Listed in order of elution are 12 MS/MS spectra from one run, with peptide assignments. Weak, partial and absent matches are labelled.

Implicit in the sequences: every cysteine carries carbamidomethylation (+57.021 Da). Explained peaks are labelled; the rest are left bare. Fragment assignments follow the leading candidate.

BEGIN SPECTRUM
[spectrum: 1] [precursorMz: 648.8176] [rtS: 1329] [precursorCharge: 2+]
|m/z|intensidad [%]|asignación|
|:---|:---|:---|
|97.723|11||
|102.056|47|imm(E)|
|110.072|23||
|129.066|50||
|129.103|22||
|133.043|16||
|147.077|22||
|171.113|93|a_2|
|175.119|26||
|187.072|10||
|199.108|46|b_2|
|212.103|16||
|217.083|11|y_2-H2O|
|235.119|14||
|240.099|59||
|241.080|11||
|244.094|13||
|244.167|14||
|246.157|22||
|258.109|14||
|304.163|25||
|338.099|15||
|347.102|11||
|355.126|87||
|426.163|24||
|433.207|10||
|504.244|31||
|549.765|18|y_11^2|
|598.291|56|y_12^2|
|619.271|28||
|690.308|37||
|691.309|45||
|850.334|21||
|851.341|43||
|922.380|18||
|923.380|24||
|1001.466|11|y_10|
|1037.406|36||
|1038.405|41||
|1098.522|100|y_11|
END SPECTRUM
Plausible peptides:
- TPPGAGRPEAQES (prob. 0.55)

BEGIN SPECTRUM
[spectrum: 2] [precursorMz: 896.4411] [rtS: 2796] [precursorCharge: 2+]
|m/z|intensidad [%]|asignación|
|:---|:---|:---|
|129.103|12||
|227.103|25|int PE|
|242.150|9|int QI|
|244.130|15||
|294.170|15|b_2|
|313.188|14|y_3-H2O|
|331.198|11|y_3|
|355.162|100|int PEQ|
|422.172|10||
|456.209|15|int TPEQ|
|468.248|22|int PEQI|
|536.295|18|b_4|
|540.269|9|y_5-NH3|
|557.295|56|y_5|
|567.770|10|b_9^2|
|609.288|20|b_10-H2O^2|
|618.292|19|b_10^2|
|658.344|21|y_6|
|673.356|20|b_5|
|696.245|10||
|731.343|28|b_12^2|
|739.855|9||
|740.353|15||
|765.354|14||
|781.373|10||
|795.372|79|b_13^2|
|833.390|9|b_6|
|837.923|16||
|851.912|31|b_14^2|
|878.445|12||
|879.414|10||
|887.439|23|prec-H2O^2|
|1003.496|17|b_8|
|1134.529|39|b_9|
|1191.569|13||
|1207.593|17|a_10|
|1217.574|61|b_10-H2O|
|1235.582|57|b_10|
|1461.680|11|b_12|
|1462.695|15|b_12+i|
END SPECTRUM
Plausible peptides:
- HRIEHCGLMTPEQIA (prob. 0.99)
PTMs: only the fixed ones
Theoretical neutral mass: 1790.8556 Da

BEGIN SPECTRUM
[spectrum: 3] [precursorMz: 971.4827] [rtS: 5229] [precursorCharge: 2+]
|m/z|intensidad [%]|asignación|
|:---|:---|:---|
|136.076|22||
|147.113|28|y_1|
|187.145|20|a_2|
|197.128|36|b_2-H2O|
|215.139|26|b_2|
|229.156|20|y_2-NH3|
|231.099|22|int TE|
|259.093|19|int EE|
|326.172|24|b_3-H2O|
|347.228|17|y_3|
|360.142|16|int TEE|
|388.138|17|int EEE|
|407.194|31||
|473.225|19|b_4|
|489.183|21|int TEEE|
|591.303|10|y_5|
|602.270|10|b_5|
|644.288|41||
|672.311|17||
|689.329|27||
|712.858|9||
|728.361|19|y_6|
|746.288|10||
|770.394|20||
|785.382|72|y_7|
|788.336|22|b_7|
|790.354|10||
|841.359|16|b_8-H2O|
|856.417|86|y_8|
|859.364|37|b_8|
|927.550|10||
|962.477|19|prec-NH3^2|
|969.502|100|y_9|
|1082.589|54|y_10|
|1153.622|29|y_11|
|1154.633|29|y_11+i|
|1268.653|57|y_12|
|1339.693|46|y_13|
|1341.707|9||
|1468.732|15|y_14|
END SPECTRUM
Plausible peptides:
- ITEEEADAILAGHEDTVK as its M+1 isotope (prob. 0.99)
PTMs: none
Theoretical neutral mass: 1939.9375 Da

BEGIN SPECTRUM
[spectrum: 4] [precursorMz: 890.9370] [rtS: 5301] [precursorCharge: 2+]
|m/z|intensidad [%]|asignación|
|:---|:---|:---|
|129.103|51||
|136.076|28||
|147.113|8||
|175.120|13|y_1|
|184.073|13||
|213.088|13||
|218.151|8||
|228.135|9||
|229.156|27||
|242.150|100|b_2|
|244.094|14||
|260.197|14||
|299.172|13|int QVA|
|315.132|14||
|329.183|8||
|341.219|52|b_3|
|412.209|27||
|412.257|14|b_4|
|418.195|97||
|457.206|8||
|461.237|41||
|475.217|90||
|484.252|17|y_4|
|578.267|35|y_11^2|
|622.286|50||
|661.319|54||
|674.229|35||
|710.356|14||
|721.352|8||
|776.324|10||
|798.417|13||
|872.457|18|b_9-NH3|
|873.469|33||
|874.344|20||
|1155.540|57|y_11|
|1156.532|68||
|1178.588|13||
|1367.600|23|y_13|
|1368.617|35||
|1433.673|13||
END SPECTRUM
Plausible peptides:
- IQVAPDPPAGMMSPPDR as its M+2 isotope (prob. 0.80)

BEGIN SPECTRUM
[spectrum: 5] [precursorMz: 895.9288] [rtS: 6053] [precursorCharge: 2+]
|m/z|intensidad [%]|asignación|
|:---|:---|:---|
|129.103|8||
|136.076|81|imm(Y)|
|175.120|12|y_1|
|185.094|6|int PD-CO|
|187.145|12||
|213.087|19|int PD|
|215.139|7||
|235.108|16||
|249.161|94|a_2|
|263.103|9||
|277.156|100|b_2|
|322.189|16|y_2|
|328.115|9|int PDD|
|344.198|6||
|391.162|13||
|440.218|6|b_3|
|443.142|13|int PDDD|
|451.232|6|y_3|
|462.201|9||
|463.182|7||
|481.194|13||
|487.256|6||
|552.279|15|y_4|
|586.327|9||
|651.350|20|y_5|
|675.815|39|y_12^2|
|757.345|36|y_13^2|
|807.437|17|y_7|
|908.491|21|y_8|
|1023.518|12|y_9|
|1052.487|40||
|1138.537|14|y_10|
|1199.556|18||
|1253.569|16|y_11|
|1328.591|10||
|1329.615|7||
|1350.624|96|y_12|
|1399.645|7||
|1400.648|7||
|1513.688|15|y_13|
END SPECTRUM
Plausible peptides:
- IYYPDDDTGVVTEFR as its M+1 isotope (prob. 0.99)
PTMs: none
Theoretical neutral mass: 1788.8206 Da

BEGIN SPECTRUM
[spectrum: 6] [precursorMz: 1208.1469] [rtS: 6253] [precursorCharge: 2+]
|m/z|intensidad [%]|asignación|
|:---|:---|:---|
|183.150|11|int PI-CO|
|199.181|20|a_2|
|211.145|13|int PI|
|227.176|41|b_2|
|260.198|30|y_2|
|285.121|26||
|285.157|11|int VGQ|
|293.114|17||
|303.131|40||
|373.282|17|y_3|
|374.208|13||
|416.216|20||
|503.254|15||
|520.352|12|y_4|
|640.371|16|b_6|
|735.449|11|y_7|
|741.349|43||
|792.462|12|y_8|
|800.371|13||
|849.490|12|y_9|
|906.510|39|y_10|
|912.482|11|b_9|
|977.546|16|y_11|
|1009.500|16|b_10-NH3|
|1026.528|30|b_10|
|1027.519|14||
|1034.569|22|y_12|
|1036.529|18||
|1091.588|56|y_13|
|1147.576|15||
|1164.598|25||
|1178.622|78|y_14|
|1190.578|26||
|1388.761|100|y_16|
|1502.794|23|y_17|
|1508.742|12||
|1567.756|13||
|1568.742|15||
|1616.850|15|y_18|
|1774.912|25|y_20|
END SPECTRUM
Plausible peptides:
- ILVGQEGTNNPISGGAGGGGGTFILK as its M+1 isotope (prob. 0.99)
PTMs: none
Theoretical neutral mass: 2413.2601 Da

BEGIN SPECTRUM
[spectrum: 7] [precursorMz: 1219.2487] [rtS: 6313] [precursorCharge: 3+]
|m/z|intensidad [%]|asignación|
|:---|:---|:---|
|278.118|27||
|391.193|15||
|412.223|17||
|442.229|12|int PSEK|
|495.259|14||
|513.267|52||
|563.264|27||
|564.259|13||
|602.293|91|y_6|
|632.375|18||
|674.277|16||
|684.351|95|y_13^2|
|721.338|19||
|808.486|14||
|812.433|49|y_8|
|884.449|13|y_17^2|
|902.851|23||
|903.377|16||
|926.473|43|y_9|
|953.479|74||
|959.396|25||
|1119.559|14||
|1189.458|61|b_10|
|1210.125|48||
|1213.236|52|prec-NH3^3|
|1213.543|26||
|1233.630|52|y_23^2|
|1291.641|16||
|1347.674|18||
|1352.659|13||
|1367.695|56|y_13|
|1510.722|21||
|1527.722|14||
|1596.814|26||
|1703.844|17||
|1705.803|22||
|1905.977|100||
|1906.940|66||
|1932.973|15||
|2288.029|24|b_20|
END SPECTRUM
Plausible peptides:
- CYGEDVNVHDPPLLYDITADPSEKNPIPSGDAR as its M+1 isotope (prob. 0.60)

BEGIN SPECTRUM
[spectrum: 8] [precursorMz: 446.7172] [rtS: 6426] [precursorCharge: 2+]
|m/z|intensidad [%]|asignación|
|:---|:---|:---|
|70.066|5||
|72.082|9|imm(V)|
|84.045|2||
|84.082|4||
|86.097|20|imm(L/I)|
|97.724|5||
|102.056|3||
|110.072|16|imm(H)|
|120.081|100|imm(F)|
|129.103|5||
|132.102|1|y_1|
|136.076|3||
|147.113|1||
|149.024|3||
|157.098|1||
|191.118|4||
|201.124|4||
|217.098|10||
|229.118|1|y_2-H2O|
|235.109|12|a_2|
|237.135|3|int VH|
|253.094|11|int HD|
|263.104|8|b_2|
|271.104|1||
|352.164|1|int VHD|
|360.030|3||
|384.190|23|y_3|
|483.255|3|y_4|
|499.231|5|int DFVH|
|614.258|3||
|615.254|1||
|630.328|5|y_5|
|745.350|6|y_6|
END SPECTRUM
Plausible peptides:
- FDFVHDL (prob. 0.98)
PTMs: none
Theoretical neutral mass: 891.4127 Da

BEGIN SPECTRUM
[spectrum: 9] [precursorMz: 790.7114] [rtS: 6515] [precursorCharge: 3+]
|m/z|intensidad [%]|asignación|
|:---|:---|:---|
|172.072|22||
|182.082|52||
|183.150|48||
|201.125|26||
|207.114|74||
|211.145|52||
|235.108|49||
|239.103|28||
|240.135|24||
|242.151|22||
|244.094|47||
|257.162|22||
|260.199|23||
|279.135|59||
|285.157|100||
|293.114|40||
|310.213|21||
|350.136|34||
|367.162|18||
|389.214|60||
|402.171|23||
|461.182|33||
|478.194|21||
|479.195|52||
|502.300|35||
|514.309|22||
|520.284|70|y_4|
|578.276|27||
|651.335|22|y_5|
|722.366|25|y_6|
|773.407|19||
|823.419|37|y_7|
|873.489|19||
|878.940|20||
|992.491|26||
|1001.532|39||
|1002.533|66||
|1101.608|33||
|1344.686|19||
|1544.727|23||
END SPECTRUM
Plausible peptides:
- VDVDVNSETAESEGITAMPTFR as its M+2 isotope (prob. 0.60)

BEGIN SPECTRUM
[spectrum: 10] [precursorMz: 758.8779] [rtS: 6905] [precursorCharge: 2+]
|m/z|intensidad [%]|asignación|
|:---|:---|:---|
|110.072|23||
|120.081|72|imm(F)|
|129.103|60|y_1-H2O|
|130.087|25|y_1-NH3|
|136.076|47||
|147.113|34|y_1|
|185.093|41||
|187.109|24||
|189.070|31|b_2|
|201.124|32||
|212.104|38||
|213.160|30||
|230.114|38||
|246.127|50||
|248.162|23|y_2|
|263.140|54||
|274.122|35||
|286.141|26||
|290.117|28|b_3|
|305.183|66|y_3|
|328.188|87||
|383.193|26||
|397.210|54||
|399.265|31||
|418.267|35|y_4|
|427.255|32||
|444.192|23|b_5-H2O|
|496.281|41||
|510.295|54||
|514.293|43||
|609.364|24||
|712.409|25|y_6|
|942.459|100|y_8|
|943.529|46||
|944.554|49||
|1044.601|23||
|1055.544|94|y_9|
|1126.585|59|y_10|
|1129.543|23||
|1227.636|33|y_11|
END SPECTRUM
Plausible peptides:
- MGTTAIDDFFIGTK (prob. 0.99)
PTMs: none
Theoretical neutral mass: 1515.7279 Da

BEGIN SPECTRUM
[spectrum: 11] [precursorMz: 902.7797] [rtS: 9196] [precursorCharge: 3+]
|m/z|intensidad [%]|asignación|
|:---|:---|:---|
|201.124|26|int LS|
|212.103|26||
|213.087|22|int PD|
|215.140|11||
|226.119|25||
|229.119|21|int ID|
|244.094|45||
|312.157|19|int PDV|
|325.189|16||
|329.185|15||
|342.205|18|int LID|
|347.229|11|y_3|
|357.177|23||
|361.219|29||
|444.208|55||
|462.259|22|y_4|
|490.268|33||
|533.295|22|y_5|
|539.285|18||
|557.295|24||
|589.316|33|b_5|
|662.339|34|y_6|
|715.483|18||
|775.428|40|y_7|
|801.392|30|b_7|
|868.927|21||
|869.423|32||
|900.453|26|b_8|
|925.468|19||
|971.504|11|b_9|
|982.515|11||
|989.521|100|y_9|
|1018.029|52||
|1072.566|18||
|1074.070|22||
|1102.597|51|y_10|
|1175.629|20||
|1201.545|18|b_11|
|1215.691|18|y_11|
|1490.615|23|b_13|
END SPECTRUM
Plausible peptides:
- GLRDFPDVADDCELIDVIEADLSK as its M+1 isotope (prob. 0.99)
PTMs: only the fixed ones
Theoretical neutral mass: 2704.2902 Da

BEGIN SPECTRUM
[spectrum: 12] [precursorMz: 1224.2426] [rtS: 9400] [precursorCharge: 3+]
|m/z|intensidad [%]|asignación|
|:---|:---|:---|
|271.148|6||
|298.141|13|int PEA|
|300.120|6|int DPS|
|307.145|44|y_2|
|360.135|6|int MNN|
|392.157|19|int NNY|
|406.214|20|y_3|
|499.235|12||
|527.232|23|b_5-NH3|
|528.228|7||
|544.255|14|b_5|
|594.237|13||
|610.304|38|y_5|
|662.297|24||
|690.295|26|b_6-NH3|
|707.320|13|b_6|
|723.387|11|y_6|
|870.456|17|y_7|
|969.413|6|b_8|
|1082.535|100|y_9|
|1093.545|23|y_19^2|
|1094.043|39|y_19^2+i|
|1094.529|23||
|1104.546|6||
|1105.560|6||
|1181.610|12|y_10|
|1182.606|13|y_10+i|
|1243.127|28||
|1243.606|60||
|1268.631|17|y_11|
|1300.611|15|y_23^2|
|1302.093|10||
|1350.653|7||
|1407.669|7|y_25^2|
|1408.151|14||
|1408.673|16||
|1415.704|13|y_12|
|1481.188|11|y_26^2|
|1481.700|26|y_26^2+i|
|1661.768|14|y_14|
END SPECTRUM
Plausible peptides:
- IAMNNYFDVDPSDPEAVKDMFSVPDFIGFVCK as its M+3 isotope (prob. 0.99)
PTMs: only the fixed ones
Theoretical neutral mass: 3666.6721 Da

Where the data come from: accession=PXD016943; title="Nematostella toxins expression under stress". The biological material was derived from Nematostella vectensis. The sample: material: whole polyps (3 females pooled); strain: North Carolina population; treatment: control (20 °C, normal conditions). For digestion, trypsin was used. MS2 spectra: HCD, acquired on Q Exactive.